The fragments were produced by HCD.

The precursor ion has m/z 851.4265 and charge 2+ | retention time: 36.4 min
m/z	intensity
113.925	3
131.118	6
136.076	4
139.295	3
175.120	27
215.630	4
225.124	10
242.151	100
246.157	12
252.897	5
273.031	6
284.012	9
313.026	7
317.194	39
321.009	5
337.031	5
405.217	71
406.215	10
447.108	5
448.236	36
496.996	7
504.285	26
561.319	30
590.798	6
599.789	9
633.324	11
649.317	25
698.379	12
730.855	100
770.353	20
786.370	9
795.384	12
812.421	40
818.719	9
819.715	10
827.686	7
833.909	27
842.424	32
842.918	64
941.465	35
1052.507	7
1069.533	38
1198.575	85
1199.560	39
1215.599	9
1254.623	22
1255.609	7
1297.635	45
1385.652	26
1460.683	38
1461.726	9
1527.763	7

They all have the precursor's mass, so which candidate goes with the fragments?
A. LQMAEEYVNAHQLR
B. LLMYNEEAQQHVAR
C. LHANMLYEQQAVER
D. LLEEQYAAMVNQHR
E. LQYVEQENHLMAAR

E.

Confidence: 99%
Peak assignments:
m/z 242.15: b2
m/z 730.86: y12^2
m/z 1198.58: y10
m/z 405.22: b3
m/z 842.92: parent-NH3^2
m/z 1297.64: y11
m/z 812.42: y7
m/z 317.19: y3
m/z 1069.53: y9
m/z 1460.68: y12
m/z 448.24: y4
m/z 941.47: y8
m/z 842.42: parent-H2O^2
m/z 561.32: y5
m/z 175.12: y1
m/z 1385.65: b11
m/z 504.29: b4
m/z 649.32: y11^2
m/z 1254.62: b10
m/z 698.38: y6
m/z 795.38: y7-NH3
m/z 246.16: y2
m/z 633.32: b5
m/z 225.12: b2-NH3
m/z 786.37: y13-NH3^2
m/z 599.79: y10^2
m/z 1052.51: y9-NH3
m/z 136.08: immonium Y